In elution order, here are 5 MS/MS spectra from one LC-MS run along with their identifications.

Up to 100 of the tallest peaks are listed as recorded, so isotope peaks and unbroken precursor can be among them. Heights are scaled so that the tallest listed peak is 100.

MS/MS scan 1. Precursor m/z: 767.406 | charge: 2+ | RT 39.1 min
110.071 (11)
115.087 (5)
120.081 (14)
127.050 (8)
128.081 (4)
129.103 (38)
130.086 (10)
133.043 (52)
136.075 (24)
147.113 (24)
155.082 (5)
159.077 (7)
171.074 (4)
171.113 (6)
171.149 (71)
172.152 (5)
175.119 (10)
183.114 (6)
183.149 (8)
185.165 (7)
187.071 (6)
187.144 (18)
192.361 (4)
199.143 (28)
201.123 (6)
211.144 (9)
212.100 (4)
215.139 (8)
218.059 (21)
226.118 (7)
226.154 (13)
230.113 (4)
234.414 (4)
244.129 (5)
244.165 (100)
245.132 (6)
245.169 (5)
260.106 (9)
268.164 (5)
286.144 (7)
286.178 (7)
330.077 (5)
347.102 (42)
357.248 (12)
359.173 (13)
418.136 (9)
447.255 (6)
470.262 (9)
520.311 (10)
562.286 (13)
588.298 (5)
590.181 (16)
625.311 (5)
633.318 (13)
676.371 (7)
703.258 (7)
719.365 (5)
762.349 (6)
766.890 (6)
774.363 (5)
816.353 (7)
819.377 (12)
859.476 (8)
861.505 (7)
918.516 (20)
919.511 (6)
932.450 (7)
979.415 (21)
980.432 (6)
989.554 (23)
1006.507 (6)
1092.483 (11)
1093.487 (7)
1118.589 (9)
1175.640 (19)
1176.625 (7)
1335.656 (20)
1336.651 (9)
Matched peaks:
- 147.113: y1
- 244.165: y2
- 357.248: y3
- 520.311: y4
- 861.505: y7
- 918.516: y8
- 989.554: y9
- 1175.640: y11
- 1335.656: y12
- 199.143: b2
- 359.173: b3
- 129.103: y1-H2O
- 130.086: y1-NH3
- 226.154: y2-H2O
- 171.149: a2
- 159.077: internal GE-CO
- 183.149: internal IP-CO
- 187.071: internal GE
- 211.144: internal IP
- 218.059: internal C(+57.02)G
- 260.106: internal VC(+57.02)
- 347.102: internal C(+57.02)GE
- 418.136: internal C(+57.02)GEA
- 133.043: C(cam) immonium
- 136.075: Y immonium
- 172.152: a2 M+1
- 245.169: y2 M+1
- 1336.651: y12 M+1
Potential peptides:
* VVC(+57.02)GEAGDILYIPK (confidence 0.99)
Bonds covered: 9 of 13
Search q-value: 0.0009
Protein: Ethanolamine utilization protein EutQ (HMP0721_1621, E6MI88)
Position in protein: 107-120
Taxon: Pseudoramibacter alactolyticus

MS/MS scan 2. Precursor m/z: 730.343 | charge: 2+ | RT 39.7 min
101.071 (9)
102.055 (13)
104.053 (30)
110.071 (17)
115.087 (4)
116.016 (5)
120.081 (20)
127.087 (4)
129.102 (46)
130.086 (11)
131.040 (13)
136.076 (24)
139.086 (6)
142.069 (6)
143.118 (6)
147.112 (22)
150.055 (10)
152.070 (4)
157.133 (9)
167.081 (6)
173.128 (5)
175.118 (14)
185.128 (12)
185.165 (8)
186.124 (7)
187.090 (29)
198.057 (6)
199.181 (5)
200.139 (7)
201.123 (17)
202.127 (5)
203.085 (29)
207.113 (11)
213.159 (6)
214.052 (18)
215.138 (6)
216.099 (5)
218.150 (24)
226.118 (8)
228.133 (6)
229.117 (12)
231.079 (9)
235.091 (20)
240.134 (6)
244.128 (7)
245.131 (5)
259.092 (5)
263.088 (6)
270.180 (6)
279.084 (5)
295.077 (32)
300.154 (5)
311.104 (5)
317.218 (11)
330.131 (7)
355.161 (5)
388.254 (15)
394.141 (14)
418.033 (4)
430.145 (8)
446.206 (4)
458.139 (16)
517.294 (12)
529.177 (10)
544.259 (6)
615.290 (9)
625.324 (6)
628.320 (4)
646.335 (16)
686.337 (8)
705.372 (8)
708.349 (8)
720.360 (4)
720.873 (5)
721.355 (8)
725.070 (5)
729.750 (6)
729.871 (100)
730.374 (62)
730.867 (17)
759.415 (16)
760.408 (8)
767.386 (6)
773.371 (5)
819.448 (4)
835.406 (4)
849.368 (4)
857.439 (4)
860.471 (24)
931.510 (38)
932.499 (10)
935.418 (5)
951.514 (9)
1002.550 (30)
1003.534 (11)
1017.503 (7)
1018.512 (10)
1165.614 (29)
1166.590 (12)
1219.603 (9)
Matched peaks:
- 147.112: y1
- 218.150: y2
- 317.218: y3
- 388.254: y4
- 517.294: y5
- 646.335: y6
- 759.415: y7
- 860.471: y8
- 931.510: y9
- 1002.550: y10
- 1165.614: y11
- 295.077: b2
- 458.139: b3
- 529.177: b4
- 129.102: y1-H2O
- 130.086: y1-NH3
- 200.139: y2-H2O
- 201.123: y2-NH3
- 628.320: y6-H2O
- 231.079: b2-CH4SO
- 394.141: b3-CH4SO
- 430.145: a3
- 226.118: internal AAT-H2O
- 244.128: internal AAT
- 300.154: internal EAV
- 330.131: internal EEA
- 102.055: E immonium
- 104.053: M immonium
- 136.076: Y immonium
- 202.127: y2-NH3 M+1
Potential peptides:
* M(+15.99)M(+15.99)YAATIEEAVAK (confidence 0.99)
Bonds covered: 11 of 12
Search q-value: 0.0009
Protein: Uncharacterized protein (HMP0721_1535, E6MHQ0)
Position in protein: 388-400
Taxon: Pseudoramibacter alactolyticus

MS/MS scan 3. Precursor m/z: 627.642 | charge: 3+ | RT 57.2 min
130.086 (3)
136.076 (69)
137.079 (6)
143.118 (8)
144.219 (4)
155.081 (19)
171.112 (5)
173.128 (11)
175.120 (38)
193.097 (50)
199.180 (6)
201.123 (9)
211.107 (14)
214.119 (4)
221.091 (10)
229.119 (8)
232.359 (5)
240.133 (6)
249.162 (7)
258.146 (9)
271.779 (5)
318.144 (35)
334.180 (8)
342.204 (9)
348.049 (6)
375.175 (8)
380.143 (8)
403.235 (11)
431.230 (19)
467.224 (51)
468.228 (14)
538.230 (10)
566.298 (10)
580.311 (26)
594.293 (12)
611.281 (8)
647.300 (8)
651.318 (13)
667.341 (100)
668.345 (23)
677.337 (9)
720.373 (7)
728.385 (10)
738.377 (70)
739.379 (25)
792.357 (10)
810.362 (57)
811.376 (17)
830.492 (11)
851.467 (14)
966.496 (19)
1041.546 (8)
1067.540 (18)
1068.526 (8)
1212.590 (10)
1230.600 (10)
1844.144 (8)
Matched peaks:
- 175.120: y1
- 467.224: y3
- 580.311: y4
- 667.341: y5
- 334.180: y5 2+
- 738.377: y6
- 851.467: y7
- 966.496: y8
- 1067.540: y9
- 1230.600: y10
- 221.091: b2
- 318.144: b3
- 538.230: b5
- 651.318: b6
- 720.373: y6-H2O
- 1212.590: y10-H2O
- 193.097: a2
- 155.081: internal PG
- 173.128: internal SL-CO
- 201.123: internal SL
- 229.119: internal DL
- 431.230: internal PGYL
- 594.293: internal PGYLY
- 136.076: Y immonium
- 137.079: Y immonium M+1
- 468.228: y3 M+1
- 668.345: y5 M+1
- 739.379: y6 M+1
Potential peptides:
* GYPGYLYTDLASLYER (confidence 0.99)
Bonds covered: 12 of 15
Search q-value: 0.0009
Protein: V-type ATP synthase beta chain (atpB, E6MFQ1)
Position in protein: 272-287
Taxon: Pseudoramibacter alactolyticus

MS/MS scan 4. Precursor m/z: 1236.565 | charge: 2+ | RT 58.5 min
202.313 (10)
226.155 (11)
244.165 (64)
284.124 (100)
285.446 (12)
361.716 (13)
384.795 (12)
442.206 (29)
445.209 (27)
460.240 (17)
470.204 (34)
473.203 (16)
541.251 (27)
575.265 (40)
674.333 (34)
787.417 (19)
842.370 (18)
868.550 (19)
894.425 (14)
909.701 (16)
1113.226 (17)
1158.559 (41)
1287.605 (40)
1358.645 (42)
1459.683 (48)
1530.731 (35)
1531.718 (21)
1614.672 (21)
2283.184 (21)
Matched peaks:
- 244.165: y2
- 460.240: y4
- 575.265: y5
- 674.333: y6
- 787.417: y7
- 1158.559: y11
- 1287.605: y12
- 1358.645: y13
- 1459.683: y14
- 1530.731: y15
- 473.203: b4
- 1614.672: b15
- 226.155: y2-H2O
- 445.209: a4
- 284.124: internal PAD
- 470.204: internal PADW
Potential peptides:
* (-17.03)-QFDVPADWATAEDNAAIVDTDPK (confidence 0.99)
Bonds covered: 12 of 22
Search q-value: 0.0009
Protein: Pyruvate:ferredoxin oxidoreductase (nifJ, E6MEU9)
Position in protein: 620-642
Taxon: Pseudoramibacter alactolyticus

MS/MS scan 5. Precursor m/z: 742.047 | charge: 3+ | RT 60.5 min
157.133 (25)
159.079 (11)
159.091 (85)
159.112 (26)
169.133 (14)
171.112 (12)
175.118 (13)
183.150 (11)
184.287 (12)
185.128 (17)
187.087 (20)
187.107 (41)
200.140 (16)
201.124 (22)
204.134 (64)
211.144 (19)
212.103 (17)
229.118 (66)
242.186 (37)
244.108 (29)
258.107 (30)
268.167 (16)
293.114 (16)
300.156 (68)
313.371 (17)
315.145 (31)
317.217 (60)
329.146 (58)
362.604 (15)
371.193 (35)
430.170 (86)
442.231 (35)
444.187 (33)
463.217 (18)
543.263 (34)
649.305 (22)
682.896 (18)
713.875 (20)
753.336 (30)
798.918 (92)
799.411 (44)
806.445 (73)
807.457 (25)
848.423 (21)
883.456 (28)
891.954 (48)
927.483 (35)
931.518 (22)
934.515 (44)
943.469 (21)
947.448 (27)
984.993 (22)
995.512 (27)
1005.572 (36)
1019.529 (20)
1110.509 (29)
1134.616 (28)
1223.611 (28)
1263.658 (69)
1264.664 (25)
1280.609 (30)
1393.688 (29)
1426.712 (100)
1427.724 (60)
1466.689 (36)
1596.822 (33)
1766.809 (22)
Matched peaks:
- 204.134: y2
- 317.217: y3
- 159.112: y3 2+
- 806.445: y8
- 1005.572: y10
- 1134.616: y11
- 1263.658: y12
- 1426.712: y13
- 713.875: y13 2+
- 1596.822: y15
- 798.918: y15 2+
- 891.954: y16 2+
- 927.483: y17 2+
- 984.993: y18 2+
- 371.193: b4
- 442.231: b5
- 187.107: y2-NH3
- 883.456: y16-NH3 2+
- 943.469: b9-H2O
- 157.133: internal AI-CO
- 171.112: internal GI
- 185.128: internal AI
- 200.140: internal AK
- 201.124: internal ID-CO
- 229.118: internal ID
- 242.186: internal LK
- 244.108: internal WG
- 293.114: internal YE
- 300.156: internal AID
- 315.145: internal AWG
- 430.170: internal DAWG
- 463.217: internal GIYE
- 159.091: W immonium
- 1264.664: y12 M+1
- 1427.724: y13 M+1
Potential peptides:
* AAIDAWGIYEEAKGGIFDLKG (confidence 0.99)
Bonds covered: 11 of 20
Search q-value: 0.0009
Protein: Ribulose bisphosphate carboxylase large chain, catalytic domain protein (HMP0721_2207, E6MJM2)
Position in protein: 420-440
Taxon: Pseudoramibacter alactolyticus

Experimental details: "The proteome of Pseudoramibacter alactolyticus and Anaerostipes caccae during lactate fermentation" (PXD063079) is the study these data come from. Species listed for the study: Anaerostipes caccae and Pseudoramibacter alactolyticus. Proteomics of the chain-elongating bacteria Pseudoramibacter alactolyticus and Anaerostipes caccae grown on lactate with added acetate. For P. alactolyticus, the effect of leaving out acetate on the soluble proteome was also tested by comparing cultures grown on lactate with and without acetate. Sample details: material: cells; time: mid-exponential phase. Digest: trypsin. Fragment spectra were generated by HCD and measured on Q Exactive.